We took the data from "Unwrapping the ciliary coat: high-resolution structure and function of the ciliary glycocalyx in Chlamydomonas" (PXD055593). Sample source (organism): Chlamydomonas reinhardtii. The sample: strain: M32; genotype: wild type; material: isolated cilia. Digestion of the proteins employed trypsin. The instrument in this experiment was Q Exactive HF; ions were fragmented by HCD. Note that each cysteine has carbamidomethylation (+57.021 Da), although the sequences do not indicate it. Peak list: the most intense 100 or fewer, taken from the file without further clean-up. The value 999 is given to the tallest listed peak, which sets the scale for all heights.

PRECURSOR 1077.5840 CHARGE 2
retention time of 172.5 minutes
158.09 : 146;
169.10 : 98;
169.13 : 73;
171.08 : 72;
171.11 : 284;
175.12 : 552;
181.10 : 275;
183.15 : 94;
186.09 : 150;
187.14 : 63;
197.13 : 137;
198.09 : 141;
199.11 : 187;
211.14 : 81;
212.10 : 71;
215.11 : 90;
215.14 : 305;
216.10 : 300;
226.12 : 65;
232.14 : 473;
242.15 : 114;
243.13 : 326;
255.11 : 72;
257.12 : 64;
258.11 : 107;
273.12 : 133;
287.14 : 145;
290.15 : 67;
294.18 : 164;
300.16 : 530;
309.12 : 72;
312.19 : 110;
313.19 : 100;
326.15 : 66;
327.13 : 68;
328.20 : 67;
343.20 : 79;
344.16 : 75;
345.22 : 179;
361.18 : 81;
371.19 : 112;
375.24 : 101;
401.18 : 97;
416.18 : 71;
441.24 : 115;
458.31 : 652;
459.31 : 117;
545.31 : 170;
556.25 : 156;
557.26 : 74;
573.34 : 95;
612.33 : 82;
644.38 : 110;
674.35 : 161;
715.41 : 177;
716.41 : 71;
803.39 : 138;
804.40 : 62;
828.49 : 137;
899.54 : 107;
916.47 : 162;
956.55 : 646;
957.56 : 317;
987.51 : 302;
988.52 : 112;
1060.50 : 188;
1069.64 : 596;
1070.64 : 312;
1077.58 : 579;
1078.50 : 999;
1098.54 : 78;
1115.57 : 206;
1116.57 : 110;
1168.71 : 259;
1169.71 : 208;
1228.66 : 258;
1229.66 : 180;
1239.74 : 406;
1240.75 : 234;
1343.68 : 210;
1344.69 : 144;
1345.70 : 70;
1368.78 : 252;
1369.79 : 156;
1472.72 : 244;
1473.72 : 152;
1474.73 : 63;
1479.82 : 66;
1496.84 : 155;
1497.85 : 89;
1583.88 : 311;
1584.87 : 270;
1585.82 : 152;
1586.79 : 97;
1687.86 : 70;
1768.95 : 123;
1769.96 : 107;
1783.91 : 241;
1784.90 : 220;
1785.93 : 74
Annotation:
158.09	y1-NH3
171.11	b2
175.12	y1
186.09	internal GQ
198.09	internal QS-H2O
215.11	y2-NH3
216.10	internal QS
232.14	y2
242.15	internal IGA
255.11	internal GQS-H2O
257.12	internal AGQ
258.11	internal QE
273.12	internal GQS
287.14	internal ASGA
300.16	internal EAV
313.19	internal GALA
326.15	internal QSQ-H2O
328.20	y3-NH3
344.16	internal QSQ
345.22	y3
371.19	internal LAAD
401.18	internal GQSQ
416.18	internal SQEA
458.31	y4
459.31	y4 isotope
573.34	y5
644.38	y6
715.41	y7
716.41	y7 isotope
828.49	y8
899.54	y9
956.55	y10
957.56	y10 isotope
1069.64	y11
1070.64	y11 isotope
1077.58	precursor²⁺
1168.71	y12
1169.71	y12 isotope
1239.74	y13
1240.75	y13 isotope
1368.78	y14
1369.79	y14 isotope
1479.82	y15-NH3
1496.84	y15
1497.85	y15 isotope
1583.88	y16
1584.87	y16 isotope
1768.95	y18
1769.96	y18 isotope
Candidate: VASGAGQSQEAVIGALAADILGR, 99%
PTMs: none; Formula: C91H156N28O32; Bonds covered: 18 of 22; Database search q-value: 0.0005; From protein: Uncharacterized protein (CHLRE_09g392282v5, A0A2K3DE97); Position in protein: 3865-3887; Species: Chlamydomonas reinhardtii; Observed mass: 2153.153 Da; Order taken from the database: V1-A2, S3-A5, G6-Q7